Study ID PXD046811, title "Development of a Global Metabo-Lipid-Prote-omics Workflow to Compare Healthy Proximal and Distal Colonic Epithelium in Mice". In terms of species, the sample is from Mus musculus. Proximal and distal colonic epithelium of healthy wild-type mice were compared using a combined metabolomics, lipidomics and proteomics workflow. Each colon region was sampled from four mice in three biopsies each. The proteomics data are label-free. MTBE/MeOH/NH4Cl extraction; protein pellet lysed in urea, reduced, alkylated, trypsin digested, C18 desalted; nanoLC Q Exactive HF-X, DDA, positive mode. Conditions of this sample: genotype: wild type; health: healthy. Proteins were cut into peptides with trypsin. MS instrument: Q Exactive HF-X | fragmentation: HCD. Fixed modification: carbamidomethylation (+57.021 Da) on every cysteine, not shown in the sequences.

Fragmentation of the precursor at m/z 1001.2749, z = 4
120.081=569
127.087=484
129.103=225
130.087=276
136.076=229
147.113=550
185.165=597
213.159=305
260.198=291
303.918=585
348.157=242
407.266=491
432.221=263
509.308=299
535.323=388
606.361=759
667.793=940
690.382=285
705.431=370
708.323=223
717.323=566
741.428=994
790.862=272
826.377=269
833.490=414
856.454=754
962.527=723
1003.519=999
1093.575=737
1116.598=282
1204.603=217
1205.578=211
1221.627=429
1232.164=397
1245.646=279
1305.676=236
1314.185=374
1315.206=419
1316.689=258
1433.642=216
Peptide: LVNSLYPEGSKPVKVPENPPSMVFK(+43.01)QMEQVAQFLK
Certainty: 40%
Alternatives: something unlisted (prob. 60%)
Precursor neutral mass: 4001.070 Da
Ion assignments: 120.081 = immonium F | 129.103 = y1-18 | 130.087 = y1-17 | 136.076 = immonium Y | 147.113 = y1 | 185.165 = a2 | 213.159 = b2 | 260.198 = y2 | 407.266 = y3 | 509.308 = b5-18 | 535.323 = y4 | 606.361 = y5 | 690.382 = b6 | 705.431 = y6 | 833.490 = y7 | 962.527 = y8 | 1093.575 = y9 | 1204.603 = y10-17 | 1221.627 = y10 | 1232.164 = b23(2+) | 1245.646 = y21(2+) | 1305.676 = b24(2+)